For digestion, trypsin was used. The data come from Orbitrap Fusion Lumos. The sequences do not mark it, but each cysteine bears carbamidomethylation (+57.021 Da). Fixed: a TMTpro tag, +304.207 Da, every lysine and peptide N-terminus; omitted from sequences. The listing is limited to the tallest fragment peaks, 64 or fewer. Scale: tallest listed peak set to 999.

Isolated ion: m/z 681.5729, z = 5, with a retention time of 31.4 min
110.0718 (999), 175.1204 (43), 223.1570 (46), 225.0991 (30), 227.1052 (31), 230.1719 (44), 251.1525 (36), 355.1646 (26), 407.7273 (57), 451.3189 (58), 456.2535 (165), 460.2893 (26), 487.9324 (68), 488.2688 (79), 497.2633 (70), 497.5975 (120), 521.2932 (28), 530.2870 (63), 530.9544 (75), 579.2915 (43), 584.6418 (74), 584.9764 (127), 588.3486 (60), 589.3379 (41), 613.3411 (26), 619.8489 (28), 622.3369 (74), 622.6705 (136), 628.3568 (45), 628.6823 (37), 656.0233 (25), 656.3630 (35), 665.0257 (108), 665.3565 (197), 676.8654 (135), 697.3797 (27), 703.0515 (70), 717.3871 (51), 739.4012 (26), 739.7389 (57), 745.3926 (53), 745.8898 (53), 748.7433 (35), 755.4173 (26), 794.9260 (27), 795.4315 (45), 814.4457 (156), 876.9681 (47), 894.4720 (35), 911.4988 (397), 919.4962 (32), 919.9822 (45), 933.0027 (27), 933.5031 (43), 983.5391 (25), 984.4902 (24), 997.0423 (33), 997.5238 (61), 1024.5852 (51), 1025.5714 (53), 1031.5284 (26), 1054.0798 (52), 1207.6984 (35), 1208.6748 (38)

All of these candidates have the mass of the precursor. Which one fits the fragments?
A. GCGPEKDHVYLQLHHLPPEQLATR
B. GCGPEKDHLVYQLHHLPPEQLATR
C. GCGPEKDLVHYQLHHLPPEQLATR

A, that is, GCGPEKDHVYLQLHHLPPEQLATR. Number of matched b and y ions: 19 for A, 17 for B and 15 for C.

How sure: 99%
Explained peaks: immonium H (110.0718), y1 (175.1204), int. LH-28 (223.1570), int. PE (227.1052), int. LH (251.1525), int. PEQ (355.1646), y7^2+ (407.7273), y8^2+ (456.2535), y4 (460.2893), b8^3+ (497.2633), b8^3+ isotope (497.5975), b9^3+ (530.2870), b3 (579.2915), b10^3+ (584.6418), b10^3+ isotope (584.9764), y5 (588.3486), b11^3+ (622.3369), b11^3+ isotope (622.6705), b12^3+ (665.0257), b12^3+ isotope (665.3565), b7^2+ (676.8654), y6 (717.3871), b8^2+ (745.3926), b8^2+ isotope (745.8898), b9^2+ (794.9260), b9^2+ isotope (795.4315), y7 (814.4457), y8-17 (894.4720), y8 (911.4988), b11^2+ (933.0027), b11^2+ isotope (933.5031), y9 (1024.5852)